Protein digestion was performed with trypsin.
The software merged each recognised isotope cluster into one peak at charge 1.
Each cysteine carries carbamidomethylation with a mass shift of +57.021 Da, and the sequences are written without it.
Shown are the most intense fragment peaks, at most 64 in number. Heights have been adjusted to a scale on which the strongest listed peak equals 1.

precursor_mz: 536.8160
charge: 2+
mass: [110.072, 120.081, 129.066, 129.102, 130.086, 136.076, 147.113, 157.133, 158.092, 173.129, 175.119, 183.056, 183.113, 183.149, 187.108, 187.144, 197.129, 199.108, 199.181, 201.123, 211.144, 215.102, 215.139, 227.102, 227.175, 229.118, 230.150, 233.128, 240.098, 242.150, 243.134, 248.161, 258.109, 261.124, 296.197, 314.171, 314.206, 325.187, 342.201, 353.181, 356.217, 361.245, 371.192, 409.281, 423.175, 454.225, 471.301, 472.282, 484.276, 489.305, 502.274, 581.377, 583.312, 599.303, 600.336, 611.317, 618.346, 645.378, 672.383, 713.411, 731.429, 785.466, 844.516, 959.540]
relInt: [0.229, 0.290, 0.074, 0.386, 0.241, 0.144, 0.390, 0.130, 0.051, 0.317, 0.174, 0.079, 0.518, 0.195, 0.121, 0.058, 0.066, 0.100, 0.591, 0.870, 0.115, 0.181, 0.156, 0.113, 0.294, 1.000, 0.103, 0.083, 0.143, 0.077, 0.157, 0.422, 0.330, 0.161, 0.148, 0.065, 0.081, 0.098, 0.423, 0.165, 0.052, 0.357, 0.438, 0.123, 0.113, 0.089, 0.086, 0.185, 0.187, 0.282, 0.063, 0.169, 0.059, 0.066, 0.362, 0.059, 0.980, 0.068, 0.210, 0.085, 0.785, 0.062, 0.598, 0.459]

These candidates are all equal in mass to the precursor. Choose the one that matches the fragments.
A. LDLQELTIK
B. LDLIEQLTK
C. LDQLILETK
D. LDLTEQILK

B, peptide LDLIEQLTK. Matches (b and y ions) = 8 for A, 10 for B, 5 for C and 6 for D.

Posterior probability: 99%
Fragment matches:
m/z 129.10: y(1)-H2O
m/z 130.09: y(1)-NH3
m/z 147.11: y(1)
m/z 187.14: internal LT-CO
m/z 197.13: internal LT-H2O
m/z 199.18: internal LI-CO
m/z 201.12: a(2)
m/z 215.14: internal LT
m/z 227.18: internal LI
m/z 229.12: b(2)
m/z 230.15: y(2)-H2O
m/z 240.10: internal EQ-H2O
m/z 242.15: internal QL
m/z 243.13: internal IE
m/z 248.16: y(2)
m/z 258.11: internal EQ
m/z 314.21: a(3)
m/z 342.20: b(3)
m/z 353.18: internal IEQ-H2O
m/z 356.22: internal LIE
m/z 361.25: y(3)
m/z 371.19: internal IEQ
m/z 472.28: y(4)-NH3
m/z 484.28: internal LIEQ
m/z 489.31: y(4)
m/z 600.34: y(5)-H2O
m/z 618.35: y(5)
m/z 731.43: y(6)
m/z 844.52: y(7)
m/z 959.54: y(8)